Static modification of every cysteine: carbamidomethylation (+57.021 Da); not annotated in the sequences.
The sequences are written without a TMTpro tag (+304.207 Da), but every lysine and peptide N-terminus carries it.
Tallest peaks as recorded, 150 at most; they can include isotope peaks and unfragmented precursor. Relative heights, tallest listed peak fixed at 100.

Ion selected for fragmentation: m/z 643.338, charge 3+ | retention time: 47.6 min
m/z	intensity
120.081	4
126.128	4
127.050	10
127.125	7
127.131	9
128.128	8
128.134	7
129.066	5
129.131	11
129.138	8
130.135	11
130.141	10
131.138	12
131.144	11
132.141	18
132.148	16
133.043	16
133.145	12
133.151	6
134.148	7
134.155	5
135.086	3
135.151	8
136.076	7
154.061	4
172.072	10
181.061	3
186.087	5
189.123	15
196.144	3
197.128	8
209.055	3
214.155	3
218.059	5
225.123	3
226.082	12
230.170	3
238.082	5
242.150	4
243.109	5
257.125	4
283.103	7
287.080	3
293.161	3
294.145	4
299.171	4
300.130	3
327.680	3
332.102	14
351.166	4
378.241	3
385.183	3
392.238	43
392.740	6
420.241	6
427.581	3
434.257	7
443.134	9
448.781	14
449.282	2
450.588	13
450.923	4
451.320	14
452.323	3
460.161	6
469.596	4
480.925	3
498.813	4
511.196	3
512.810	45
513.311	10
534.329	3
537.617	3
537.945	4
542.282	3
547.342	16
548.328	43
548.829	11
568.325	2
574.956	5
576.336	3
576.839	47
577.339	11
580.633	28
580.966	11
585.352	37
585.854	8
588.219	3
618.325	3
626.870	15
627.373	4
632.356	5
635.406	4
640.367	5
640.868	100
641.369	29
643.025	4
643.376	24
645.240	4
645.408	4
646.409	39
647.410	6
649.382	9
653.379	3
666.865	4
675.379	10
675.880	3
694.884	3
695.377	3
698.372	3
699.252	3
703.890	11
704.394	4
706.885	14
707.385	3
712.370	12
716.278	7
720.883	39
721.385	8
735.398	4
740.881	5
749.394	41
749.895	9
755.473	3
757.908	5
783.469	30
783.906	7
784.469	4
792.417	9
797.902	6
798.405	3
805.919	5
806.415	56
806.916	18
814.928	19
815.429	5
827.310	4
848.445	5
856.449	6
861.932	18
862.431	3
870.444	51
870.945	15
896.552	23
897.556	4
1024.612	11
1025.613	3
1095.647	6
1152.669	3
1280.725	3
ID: EIVHIQAGQCGNQIG (50%); alternatively EIVHLQAGQCGNQIG (50%)
The sequence fits with Ile and with Leu.
Measured neutral mass: 1926.992 Da
Interpreted peaks for the leading candidate: b(9)^2+ 640.868, b(12)^2+ 806.415, b(13)^2+ 870.444, b(8)^2+ 576.839, b(6)^2+ 512.810, b(4)^2+ 392.238, b(7)^2+ 548.328, b(11)^2+ 749.394, b(3) 646.409, b(10)^2+ 720.883, b(4) 783.469, b(9)^2+ isotope 641.369, b(5) 896.552, b(13)-NH3^2+ 861.932, tag reporter 132.141, b(12)^2+ isotope 806.916, imm. C(cam) 133.043, tag reporter 132.148, b(2) 547.342, y(2) 189.123, b(13)^2+ isotope 870.945, b(5)^2+ 448.781, internal-CGN 332.102, tag reporter 133.145, b(10)-NH3^2+ 712.370, tag reporter 131.138, b(8)^2+ isotope 577.339, tag reporter 130.135, b(7)^2+ isotope 548.829, tag reporter 131.144, b(6) 1024.612, tag reporter 129.131, internal-GN 172.072, b(6)^2+ isotope 513.311, tag reporter 130.141, b(11)^2+ isotope 749.895, tag reporter 127.131, b(10)^2+ isotope 721.385, tag reporter 135.151, tag reporter 129.138, tag reporter 128.128, tag reporter 128.134, tag reporter 127.125, tag reporter 134.148, b(1) 434.257, b(7) 1095.647, b(3) isotope 647.410, tag reporter 133.151, b(4)^2+ isotope 392.740, b(12)-NH3^2+ 797.902, internal-QCGN 460.161, internal-AG 129.066, tag reporter 134.155, internal-NQ 243.109, internal-GQ 186.087, b(11)-NH3^2+ 740.881, b(9)-NH3^2+ 632.356, internal-CG 218.059, b(4) isotope 784.469, tag reporter 126.128, b(5) isotope 897.556, y(3)-H2O 299.171, internal-QAG 257.125, internal-IQ 242.150, a(4) 755.473, internal-IQ-CO 214.155, internal-GNQ 300.130, internal-QAGQ 385.183, b(9) 1280.725, b(12)-NH3^2+ isotope 798.405, b(8) 1152.669, b(6) isotope 1025.613, b(13)-NH3^2+ isotope 862.431, b(8)-NH3^2+ 568.325, b(5)^2+ isotope 449.282

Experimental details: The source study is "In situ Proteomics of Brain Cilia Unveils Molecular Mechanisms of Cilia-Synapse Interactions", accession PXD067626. Sample origin: Mus musculus. Proximity biotinylation with an Arl13b-TurboID knock-in mouse was used to map the proteome of primary cilia in brain and compare it with kidney cilia. Streptavidin-enriched biotinylated proteins from TurboID and control tissues were quantified by multiplexed TMTpro proteomics after high-pH fractionation. Proteolytic enzyme: trypsin. The method of fragmentation was HCD.